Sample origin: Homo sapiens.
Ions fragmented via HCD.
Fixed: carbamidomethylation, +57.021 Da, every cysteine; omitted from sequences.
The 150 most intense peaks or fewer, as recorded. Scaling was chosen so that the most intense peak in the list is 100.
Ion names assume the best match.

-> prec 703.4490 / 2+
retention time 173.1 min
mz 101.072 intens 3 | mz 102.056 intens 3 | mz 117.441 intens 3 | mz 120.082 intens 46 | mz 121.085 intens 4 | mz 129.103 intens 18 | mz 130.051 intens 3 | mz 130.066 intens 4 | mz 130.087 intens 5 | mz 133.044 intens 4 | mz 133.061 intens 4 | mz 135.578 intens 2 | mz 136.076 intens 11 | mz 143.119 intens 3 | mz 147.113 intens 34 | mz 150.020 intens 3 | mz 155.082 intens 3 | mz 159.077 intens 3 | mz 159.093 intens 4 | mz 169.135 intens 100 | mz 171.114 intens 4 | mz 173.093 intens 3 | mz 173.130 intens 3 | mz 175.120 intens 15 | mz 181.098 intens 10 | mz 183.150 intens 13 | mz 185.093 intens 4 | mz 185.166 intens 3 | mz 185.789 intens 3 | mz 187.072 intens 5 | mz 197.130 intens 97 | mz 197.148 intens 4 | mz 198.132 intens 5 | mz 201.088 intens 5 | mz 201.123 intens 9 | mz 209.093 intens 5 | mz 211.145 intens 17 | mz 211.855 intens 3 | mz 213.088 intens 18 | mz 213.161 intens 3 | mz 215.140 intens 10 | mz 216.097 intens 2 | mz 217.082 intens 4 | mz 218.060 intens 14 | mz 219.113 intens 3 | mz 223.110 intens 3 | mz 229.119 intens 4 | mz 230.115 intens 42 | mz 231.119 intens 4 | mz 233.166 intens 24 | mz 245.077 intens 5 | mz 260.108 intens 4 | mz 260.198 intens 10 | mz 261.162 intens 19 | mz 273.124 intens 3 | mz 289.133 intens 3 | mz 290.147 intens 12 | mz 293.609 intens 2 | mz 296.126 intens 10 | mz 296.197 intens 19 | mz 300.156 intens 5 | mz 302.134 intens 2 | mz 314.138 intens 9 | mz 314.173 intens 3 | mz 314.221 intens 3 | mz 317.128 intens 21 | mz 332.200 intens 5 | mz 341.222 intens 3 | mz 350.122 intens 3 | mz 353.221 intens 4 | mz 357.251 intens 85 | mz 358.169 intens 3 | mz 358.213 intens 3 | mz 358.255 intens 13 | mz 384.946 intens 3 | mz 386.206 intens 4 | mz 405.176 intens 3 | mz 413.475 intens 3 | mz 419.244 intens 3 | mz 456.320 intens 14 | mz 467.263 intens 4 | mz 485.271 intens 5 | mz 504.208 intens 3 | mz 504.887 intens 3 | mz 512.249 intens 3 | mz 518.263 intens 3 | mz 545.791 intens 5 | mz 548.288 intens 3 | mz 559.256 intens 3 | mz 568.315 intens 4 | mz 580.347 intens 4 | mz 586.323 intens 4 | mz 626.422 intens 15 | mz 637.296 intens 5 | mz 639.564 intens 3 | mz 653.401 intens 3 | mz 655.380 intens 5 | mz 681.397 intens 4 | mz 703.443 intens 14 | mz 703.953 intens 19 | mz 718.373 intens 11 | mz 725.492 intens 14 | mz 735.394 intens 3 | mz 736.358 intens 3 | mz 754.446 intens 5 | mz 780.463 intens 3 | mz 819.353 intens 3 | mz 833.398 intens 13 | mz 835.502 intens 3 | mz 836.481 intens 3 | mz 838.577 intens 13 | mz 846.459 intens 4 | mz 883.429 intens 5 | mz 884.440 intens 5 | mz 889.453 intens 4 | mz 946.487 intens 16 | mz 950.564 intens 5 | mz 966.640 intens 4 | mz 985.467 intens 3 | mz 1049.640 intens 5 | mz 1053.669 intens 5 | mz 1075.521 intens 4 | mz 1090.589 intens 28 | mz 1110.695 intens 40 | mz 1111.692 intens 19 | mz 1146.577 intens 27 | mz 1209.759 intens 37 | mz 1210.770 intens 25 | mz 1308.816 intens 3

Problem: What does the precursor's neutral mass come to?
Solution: Multiplying (m/z − 1.00728) by 2 gives a neutral mass of 1404.883 Da.

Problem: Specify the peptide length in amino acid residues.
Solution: 14 residues long.

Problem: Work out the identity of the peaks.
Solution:
101.072,Imm-Q
129.103,y1-18
130.087,y1-17
143.119,internal GL-28
147.113,y1
169.135,a2
171.114,internal GL
183.150,internal PL-28
185.166,internal LV-28
197.130,b2
198.132,b2 13C
211.145,internal PL
213.161,internal LV
216.097,internal SQ
260.198,y2
296.197,b3
341.222,internal QLV
353.221,b4
357.251,y3
358.255,y3 13C
386.206,internal GSQL
456.320,y4
568.315,b6
626.422,y6
653.401,a7
681.397,b7
703.443,precursor^2
725.492,y7
780.463,b8
838.577,y8
950.564,b10
966.640,y9
1049.640,b11
1053.669,y10
1110.695,y11
1111.692,y11 13C
1209.759,y12
1210.770,y12 13C
1308.816,y13

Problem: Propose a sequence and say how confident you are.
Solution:
1. PVVGSQLVGLVPLK | confident

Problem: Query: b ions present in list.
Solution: b2, b3, b4, b6, b7, b8, b10 and b11.

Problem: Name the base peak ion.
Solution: The peak at m/z 169.135 comes from a2, that is, the first 2 residues (PV), charge 1+, minus CO.